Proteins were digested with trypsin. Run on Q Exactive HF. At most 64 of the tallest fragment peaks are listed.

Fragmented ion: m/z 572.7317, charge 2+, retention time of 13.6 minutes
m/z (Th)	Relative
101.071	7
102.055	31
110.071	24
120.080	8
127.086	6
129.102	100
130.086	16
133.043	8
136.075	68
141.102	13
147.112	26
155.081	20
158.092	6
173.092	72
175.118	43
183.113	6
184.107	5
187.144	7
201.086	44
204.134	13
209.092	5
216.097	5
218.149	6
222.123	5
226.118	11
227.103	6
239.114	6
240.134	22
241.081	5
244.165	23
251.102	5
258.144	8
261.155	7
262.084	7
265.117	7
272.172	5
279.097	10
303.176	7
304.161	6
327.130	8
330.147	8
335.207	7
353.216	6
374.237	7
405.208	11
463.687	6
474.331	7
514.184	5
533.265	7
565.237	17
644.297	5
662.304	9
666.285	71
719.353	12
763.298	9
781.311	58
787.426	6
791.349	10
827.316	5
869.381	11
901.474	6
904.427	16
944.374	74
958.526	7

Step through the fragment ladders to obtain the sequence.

For precursor m/z 572.7317 and charge 2+: neutral mass 1143.449 Da.

y ladder (C-terminus first), start = water + proton (19.018):
y1 175.118: +156.100 = R
y2 304.161: +129.043 = E
y3 405.208: +101.047 = T
y4 565.237: +160.029 = C(+57.02)
y5 666.285: +101.048 = T
y6 781.311: +115.026 = D
y7 944.374: +163.063 = Y
MH+ exceeds the last y ion by 200.08, corresponding to maybe A + E; order not shown

Sequence with mass gaps: [gap 200.08]YDTC[Carbamidomethyl]TER.

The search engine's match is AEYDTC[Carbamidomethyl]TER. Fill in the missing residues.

- AE: calculated 200.080, observed 200.08
Whole peptide: calculated 1143.450 Da, measured 1143.449.

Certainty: 99%
Explained peaks:
175.118  y1
304.161  y2
405.208  y3
565.237  y4
666.285  y5
781.311  y6
944.374  y7
201.086  b2
158.092  y1-NH3
763.298  y6-H2O
463.687  y7-H2O++
173.092  a2
251.102  YD-CO internal
262.084  TC[Carbamidomethyl] internal
279.097  YD internal
102.055  imm(E)
133.043  imm(C(cam))
136.075  imm(Y)